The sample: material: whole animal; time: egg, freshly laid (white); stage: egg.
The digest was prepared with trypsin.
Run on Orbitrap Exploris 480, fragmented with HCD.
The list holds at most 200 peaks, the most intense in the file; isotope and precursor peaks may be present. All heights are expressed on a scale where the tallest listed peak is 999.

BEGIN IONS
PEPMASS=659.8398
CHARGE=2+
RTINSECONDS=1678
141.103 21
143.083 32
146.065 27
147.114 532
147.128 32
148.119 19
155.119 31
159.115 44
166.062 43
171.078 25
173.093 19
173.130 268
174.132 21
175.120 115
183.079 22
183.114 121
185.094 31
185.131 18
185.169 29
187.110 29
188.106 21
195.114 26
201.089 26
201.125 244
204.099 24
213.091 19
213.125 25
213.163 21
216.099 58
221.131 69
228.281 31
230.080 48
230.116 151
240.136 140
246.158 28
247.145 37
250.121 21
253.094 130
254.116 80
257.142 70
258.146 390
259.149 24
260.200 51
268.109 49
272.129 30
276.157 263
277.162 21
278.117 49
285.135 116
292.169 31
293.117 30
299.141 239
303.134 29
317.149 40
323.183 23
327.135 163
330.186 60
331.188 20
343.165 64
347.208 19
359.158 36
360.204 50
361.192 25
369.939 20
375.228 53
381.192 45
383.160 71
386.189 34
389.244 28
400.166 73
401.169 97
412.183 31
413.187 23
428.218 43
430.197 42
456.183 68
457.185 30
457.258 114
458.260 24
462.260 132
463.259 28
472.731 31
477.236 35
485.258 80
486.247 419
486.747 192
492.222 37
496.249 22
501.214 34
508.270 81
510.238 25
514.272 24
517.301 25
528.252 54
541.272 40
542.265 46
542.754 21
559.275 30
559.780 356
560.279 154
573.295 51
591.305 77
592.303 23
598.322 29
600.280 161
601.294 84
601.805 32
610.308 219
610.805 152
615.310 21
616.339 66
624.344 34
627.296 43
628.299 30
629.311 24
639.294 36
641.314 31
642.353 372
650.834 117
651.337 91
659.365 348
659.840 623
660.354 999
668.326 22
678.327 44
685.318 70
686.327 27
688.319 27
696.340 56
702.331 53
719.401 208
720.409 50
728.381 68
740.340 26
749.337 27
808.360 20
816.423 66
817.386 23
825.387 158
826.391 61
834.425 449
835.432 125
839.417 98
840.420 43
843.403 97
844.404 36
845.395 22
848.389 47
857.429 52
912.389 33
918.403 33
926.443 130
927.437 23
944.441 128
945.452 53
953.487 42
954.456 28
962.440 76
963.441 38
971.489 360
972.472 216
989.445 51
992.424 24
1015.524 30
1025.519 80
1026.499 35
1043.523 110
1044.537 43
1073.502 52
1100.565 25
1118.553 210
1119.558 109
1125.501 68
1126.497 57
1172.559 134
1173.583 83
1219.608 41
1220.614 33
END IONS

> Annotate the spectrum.
147.114 y1, 276.157 y2, 375.228 y3, 462.260 y4, 591.305 y5, 719.401 y6, 360.204 y6^2+, 834.425 y7, 971.489 y8, 486.247 y8^2+, 1118.553 y9, 559.780 y9^2+, 1219.608 y10, 610.308 y10^2+, 201.125 b2, 485.258 b4, 600.280 b5, 728.381 b6, 857.429 b7, 944.441 b8, 472.731 b8^2+, 1043.523 b9, 1172.559 b10, 258.146 y2-H2O, 573.295 y5-H2O, 816.423 y7-H2O, 817.386 y7-NH3, 953.487 y8-H2O, 954.456 y8-NH3, 477.236 y8-H2O^2+, 1100.565 y9-H2O, 601.294 y10-H2O^2+, 183.114 b2-H2O, 330.186 b3-H2O, 839.417 b7-H2O, 926.443 b8-H2O, 1025.519 b9-H2O, 1026.499 b9-NH3, 173.130 a2, 457.258 a4, 1015.524 a9, 650.834 precursor-H2O^2+, 659.840 precursor^2+, 159.115 SV-CO internal, 187.110 SV internal, 253.094 HD internal, 257.142 FH-CO internal, 285.135 FH internal, 381.192 HDK internal, 386.189 TFH internal, 400.166 FHD internal, 501.214 TFHD internal, 510.238 HDKE internal, 148.119 y1 iso1, 174.132 a2 iso1, 259.149 y2-H2O iso1, 277.162 y2 iso1, 331.188 b3-H2O iso1, 458.260 a4 iso1, 463.259 y4 iso1, 486.747 y8^2+ iso1, 560.279 y9^2+ iso1, 592.303 y5 iso1, 610.805 y10^2+ iso1, 651.337 precursor-H2O^2+ iso1, 720.409 y6 iso1, 835.432 y7 iso1, 840.420 b7-H2O iso1, 945.452 b8 iso1, 1119.558 y9 iso1, 1220.614 y10 iso1

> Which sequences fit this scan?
{"VTFHDKESVEK": 0.99}

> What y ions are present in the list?
y1, y2, y3, y4, y5, y6, y7, y8, y9 and y10.

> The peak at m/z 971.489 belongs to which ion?
m/z 971.489 is due to y8, that is, the last 8 residues (HDKESVEK), charge 1+.

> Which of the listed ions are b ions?
b2, b4, b5, b6, b7, b8, b9 and b10.

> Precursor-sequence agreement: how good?
m/z calculated: 659.8355. Resulting error: +6.5 ppm.